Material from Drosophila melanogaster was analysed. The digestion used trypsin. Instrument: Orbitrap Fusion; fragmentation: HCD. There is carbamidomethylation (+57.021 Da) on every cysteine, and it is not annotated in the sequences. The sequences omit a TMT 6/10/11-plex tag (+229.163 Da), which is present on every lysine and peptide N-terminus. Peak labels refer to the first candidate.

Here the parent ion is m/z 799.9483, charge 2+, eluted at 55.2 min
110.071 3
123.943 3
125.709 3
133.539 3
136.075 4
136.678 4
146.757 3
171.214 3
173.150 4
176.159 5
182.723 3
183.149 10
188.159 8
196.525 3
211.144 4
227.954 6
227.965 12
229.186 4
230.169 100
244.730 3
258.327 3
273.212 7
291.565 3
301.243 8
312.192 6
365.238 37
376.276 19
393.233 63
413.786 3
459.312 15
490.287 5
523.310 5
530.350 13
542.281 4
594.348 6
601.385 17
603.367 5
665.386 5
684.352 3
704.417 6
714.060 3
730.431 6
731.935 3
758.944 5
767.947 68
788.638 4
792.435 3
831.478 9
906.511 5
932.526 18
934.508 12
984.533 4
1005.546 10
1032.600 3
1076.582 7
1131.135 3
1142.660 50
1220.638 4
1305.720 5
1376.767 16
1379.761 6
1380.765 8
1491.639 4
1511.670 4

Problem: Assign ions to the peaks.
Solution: y1 = 376.276 | y2 = 523.310 | y3 = 594.348 | y4 = 665.386 | b1 = 393.233 | b2 = 490.287 | b3 = 603.367 | b4 = 704.417 | b6 = 934.508 | b7 = 1005.546 | b8 = 1076.582 | y2-CH4SO = 459.312 | y3-CH4SO = 530.350 | y4-CH4SO = 601.385 | y5-CH4SO = 730.431 | y6-CH4SO = 831.478 | y7-CH4SO = 932.526 | y9-CH4SO = 1142.660 | a1 = 365.238 | a6 = 906.511 | p-CH4SO++ = 767.947 | internal PLT = 312.192 | internal PLTTE = 542.281 | imm(Y) = 136.075 | cleaved tag = 230.169

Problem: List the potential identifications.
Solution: YPLTTEAAM(ox)K, probability 99%

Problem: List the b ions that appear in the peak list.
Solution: b1, b2, b3, b4, b6, b7 and b8.

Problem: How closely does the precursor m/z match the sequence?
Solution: We calculate m/z 799.9468, so the error is +1.8 ppm.